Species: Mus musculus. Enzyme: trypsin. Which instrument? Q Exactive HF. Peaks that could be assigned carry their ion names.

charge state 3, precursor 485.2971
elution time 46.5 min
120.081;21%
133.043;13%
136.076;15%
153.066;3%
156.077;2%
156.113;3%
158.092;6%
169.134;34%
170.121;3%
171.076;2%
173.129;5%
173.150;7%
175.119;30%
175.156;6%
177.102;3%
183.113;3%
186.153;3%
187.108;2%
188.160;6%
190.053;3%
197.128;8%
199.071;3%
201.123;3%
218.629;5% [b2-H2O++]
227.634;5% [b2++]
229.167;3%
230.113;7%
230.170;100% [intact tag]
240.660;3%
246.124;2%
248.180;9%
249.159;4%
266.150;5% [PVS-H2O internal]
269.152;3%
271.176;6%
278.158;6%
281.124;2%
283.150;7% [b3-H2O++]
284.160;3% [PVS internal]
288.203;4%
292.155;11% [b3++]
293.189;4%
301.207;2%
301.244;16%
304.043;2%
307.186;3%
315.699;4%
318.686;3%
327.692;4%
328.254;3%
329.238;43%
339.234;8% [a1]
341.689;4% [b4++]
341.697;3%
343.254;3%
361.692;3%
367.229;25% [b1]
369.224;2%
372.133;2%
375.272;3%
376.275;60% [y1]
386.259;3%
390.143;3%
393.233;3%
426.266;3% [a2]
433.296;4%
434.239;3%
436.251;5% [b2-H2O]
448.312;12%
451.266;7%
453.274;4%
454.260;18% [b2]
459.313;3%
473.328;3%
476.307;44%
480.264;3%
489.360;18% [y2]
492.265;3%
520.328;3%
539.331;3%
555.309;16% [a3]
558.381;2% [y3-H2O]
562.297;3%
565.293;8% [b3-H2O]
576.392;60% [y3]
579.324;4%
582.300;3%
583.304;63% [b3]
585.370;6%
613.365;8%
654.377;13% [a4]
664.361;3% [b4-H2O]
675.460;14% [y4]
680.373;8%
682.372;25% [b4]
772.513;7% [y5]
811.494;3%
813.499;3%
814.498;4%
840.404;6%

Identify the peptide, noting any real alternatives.
[TMT6plex]-HSEVPVSLK[TMT6plex]
Posterior probability: 99%

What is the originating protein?
Spectrin beta chain, non-erythrocytic 1 (Sptbn1, Q62261), residues 2249 to 2257.

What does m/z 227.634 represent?
You are looking at b2++ at m/z 227.634, which corresponds to the first 2 residues (HS), charge 2+.

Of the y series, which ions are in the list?
y1, y2, y3, y4 and y5.